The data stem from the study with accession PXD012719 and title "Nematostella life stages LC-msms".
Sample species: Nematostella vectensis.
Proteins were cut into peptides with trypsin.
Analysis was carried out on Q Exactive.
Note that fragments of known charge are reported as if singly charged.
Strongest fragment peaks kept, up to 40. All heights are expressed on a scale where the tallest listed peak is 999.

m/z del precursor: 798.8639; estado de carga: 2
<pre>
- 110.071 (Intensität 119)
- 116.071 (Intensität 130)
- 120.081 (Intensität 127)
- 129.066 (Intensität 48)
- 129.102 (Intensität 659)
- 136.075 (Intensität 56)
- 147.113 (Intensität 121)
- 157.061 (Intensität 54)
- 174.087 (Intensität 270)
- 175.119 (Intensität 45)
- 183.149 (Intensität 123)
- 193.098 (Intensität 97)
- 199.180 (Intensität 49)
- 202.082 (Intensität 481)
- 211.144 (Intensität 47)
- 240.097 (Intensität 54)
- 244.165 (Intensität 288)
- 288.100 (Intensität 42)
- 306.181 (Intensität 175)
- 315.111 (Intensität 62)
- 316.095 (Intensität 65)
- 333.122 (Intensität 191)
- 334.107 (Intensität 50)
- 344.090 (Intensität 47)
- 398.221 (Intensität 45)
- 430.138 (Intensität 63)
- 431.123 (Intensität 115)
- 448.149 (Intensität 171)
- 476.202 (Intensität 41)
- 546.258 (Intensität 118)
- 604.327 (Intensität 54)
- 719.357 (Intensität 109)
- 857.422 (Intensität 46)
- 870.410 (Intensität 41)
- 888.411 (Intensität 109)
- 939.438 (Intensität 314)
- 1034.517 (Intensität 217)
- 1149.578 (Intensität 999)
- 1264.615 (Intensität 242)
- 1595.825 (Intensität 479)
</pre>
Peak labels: y1 at 116.071; y2 at 244.165; y6 at 604.327; y7 at 719.357; y9 at 939.438; y11 at 1149.578; y12 at 1264.615; b2 at 202.082; b3 at 333.122; b4 at 448.149; y10-H2O at 1034.517; b3-H2O at 315.111; b3-NH3 at 316.095; b4-H2O at 430.138; b4-NH3 at 431.123; a2 at 174.087; internal PL-CO at 183.149; internal PL at 211.144; internal SMD at 334.107; internal PLGYD at 546.258; immonium Y at 136.075
Peptide: NSMDPLGYDSSSVKP 99%
Monoisotopic mass: 1595.7137 Da
Mass error: -0.3 ppm
Bonds covered: 8 of 14
Protein match: Nuclear pore complex protein (NEMVEDRAFT_v1g160160, A7RLJ0)
Residues: 675-689
Order not fixed by the main ion series: N1-S2, P5-L6, G7-Y8, S10-V13